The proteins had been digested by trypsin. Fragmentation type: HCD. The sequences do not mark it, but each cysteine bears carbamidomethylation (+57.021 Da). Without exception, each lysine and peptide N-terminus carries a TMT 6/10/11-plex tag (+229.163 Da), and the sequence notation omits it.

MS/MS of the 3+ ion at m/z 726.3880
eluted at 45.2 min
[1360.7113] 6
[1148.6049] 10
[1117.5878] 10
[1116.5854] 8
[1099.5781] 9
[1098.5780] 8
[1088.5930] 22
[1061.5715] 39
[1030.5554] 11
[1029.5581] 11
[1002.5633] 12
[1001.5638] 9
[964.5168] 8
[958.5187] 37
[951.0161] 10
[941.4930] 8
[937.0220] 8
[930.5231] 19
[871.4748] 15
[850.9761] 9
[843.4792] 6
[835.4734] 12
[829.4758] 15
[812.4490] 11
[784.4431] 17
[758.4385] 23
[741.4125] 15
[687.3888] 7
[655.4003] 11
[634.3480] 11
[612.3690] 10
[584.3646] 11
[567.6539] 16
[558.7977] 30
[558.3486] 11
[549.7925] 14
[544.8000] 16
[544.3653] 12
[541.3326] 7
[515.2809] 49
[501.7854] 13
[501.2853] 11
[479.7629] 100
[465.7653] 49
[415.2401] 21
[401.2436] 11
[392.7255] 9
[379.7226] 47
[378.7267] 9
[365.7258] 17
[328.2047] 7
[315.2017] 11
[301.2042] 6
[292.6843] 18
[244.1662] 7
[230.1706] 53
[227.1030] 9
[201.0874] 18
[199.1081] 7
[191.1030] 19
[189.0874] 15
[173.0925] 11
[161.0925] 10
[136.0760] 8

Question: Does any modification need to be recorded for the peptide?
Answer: Modifications to report: none.

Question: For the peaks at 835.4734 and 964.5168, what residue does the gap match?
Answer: The interval measures 129.0434 and matches glutamate (E), residue mass 129.0426.

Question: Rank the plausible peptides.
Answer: RTAAEAEASPEKAESTA [firm]

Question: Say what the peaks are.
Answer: 191.1030: y2 | 835.4734: y6 | 964.5168: y7 | 1061.5715: y8 | 1148.6049: y9 | 244.1662: b2++ | 315.2017: b4++ | 758.4385: b5 | 379.7226: b5++ | 829.4758: b6 | 415.2401: b6++ | 958.5187: b7 | 479.7629: b7++ | 1029.5581: b8 | 515.2809: b8++ | 1116.5854: b9 | 558.7977: b9++ | 173.0925: y2-H2O | 541.3326: b3-NH3 | 612.3690: b4-NH3 | 741.4125: b5-NH3 | 812.4490: b6-NH3 | 941.4930: b7-NH3 | 1098.5780: b9-H2O | 549.7925: b9-H2O++ | 930.5231: a7 | 1001.5638: a8 | 1088.5930: a9 | 161.0925: internal ST-CO | 189.0874: internal ST | 199.1081: internal PE-CO | 201.0874: internal AE | 227.1030: internal PE | 558.3486: internal EKA | 584.3646: internal PEK | 655.4003: internal PEKA | 687.3888: internal EKAE | 784.4431: internal PEKAE | 871.4748: internal PEKAES | 230.1706: tag ion | 1030.5554: b8 iso1 | 1099.5781: b9-H2O iso1 | 1117.5878: b9 iso1